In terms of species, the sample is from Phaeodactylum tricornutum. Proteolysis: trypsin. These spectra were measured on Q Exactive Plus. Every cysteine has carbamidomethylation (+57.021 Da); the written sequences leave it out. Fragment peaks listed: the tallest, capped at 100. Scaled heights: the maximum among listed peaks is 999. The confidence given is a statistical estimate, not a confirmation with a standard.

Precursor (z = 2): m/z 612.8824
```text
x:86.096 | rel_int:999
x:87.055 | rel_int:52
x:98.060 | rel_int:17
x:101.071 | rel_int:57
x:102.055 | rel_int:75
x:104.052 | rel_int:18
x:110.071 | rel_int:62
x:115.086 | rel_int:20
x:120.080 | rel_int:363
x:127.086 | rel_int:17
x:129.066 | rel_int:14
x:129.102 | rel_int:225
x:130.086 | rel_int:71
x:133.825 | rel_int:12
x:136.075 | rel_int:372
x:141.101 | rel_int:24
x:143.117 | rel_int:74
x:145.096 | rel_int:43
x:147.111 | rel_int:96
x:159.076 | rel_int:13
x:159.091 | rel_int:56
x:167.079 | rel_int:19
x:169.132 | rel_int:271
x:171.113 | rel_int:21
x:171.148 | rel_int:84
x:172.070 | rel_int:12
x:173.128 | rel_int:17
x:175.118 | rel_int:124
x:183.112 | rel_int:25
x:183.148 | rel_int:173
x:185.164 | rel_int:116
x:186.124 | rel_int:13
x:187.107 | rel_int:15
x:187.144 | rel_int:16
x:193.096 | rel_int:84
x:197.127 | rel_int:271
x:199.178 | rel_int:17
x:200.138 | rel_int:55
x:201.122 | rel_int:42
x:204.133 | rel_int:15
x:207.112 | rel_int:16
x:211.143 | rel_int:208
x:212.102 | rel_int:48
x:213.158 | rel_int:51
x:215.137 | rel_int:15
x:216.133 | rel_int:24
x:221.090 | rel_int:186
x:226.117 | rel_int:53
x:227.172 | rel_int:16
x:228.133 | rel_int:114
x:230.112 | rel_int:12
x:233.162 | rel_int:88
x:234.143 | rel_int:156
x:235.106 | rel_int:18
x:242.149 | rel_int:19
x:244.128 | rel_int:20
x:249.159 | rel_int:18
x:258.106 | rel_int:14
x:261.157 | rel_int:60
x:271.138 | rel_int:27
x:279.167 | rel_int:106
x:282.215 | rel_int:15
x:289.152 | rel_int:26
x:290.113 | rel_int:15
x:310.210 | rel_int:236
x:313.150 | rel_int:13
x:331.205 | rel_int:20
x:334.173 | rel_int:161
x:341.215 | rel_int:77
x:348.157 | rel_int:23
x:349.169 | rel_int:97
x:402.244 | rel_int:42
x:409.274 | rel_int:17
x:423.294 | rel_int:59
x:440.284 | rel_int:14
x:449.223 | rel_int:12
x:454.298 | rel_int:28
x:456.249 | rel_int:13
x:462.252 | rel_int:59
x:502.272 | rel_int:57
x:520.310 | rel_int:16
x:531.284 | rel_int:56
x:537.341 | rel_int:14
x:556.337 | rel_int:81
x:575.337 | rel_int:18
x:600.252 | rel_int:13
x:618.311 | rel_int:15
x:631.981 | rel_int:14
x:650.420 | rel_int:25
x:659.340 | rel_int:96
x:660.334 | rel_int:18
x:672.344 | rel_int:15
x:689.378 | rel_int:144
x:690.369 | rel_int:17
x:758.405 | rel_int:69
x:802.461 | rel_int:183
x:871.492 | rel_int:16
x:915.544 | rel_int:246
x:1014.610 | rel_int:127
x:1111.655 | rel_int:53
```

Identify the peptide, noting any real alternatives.
LPVILNLLDSK
Confidence: 0.99

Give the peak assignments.
imm L/I at 86.096, imm N at 87.055, y1-H2O at 129.102, y1-NH3 at 130.086, y1 at 147.111, PV-CO internal at 169.132, a2 at 183.148, VI-CO internal at 185.164, PV internal at 197.127, IL-CO internal at 199.178, LN-CO internal at 200.138, b2 at 211.143, VI internal at 213.158, y2-H2O at 216.133, IL internal at 227.172, LN internal at 228.133, y2 at 234.143, y5-H2O++ at 279.167, a3 at 282.215, b3 at 310.210, ILN internal at 341.215, y3 at 349.169, b4 at 423.294, VILN internal at 440.284, ILNL internal at 454.298, y4 at 462.252, y10++ at 556.337, y5 at 575.337, b6 at 650.420, y6-NH3 at 672.344, y6 at 689.378, y7 at 802.461, y8 at 915.544, y9 at 1014.610, y10 at 1111.655

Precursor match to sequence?
The error is +1.1 ppm relative to the theoretical m/z of 612.8817.

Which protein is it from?
Mannose-P-dolichol utilization defect 1 protein homolog (PTTT1_LOCUS24984, A0A8J9TMY3), residues 27 to 37.